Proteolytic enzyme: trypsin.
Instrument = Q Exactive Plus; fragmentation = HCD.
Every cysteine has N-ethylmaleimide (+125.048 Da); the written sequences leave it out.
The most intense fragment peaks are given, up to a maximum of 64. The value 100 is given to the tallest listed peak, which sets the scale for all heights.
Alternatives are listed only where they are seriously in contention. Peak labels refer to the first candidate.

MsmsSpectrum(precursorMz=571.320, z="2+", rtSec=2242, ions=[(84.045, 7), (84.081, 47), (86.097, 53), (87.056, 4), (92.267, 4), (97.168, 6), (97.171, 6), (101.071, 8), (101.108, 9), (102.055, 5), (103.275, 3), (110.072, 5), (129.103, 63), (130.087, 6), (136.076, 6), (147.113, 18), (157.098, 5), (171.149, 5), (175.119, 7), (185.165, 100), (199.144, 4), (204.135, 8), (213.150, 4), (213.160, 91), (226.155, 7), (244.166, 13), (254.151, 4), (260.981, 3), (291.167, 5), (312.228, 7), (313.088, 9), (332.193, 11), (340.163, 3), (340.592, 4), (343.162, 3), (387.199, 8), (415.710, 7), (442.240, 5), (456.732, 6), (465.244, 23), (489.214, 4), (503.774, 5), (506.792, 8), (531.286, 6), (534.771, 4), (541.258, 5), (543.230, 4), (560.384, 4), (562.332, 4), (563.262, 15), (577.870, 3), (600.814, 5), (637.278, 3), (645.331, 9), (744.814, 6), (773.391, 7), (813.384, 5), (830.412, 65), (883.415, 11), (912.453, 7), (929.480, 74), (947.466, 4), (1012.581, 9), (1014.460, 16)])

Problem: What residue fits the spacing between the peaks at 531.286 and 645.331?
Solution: The interval measures 114.045 and matches asparagine (N), residue mass 114.043.

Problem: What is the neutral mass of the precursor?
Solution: In daltons, 1140.625, from (m/z − 1.00728) × 2.

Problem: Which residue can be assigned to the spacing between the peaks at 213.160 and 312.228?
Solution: Observed difference: 99.068. Matching residue: valine (V). Residue mass: 99.068.

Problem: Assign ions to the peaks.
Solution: 147.113 y1 +K, 332.193 y3 +GQ, 531.286 y5 +AQ, 645.331 y6 +N, 773.391 y7 +Q, 387.199 y7++, 830.412 y8 +G, 415.710 y8++, 929.480 y9 +V, 465.244 y9++, 213.160 b2 +LV, 312.228 b3 +V, 129.103 y1-H2O, 130.087 y1-NH3, 442.240 y4-H2O, 813.384 y8-NH3, 912.453 y9-NH3, 456.732 y9-NH3++, 185.165 a2, 157.098 int. VG, 171.149 int. VV-CO, 199.144 int. VV, 84.045 Imm-Q-NH3, 84.081 Imm-K-NH3, 86.097 Imm-L/I, 87.056 Imm-N, 101.071 Imm-Q, 101.108 Imm-K

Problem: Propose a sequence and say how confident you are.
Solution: LVVGQNAQGQK
Conf.: almost certain

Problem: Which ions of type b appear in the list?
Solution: b2 and b3.